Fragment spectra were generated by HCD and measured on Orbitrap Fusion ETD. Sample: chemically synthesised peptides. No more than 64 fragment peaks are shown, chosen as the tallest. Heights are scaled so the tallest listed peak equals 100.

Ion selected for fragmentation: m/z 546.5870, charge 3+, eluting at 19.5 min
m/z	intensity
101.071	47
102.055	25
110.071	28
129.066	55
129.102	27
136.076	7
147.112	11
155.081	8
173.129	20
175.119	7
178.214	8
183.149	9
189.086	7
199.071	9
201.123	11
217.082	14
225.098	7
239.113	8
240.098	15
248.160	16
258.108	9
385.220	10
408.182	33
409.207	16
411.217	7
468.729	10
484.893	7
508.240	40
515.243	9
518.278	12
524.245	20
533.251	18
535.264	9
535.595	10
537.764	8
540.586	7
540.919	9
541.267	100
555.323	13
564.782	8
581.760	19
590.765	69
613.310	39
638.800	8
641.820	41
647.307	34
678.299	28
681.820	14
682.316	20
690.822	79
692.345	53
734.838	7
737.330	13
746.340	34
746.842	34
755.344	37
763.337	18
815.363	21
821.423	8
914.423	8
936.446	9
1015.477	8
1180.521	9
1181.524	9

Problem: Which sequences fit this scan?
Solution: ESQLDEDEHGLHTK [99%]

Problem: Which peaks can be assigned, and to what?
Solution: 147.112: y1, 248.160: y2, 385.220: y3, 555.323: y5, 821.423: y7, 411.217: y7++, 936.446: y8, 468.729: y8++, 533.251: y9++, 1180.521: y10, 590.765: y10++, 647.307: y11++, 217.082: b2, 129.102: y1-H2O, 524.245: y9-H2O++, 581.760: y10-H2O++, 638.800: y11-NH3++, 199.071: b2-H2O, 102.055: a1, 189.086: a2, 540.586: precursor-H2O+++, 101.071: immonium Q, 110.071: immonium H, 540.919: precursor-H2O+++ isotope, 1181.524: y10 isotope

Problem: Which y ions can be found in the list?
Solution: y1, y2, y3, y5, y7, y8, y9, y10 and y11.

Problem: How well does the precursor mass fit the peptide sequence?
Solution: Since the calculated m/z is 546.5849, the error works out to +3.8 ppm.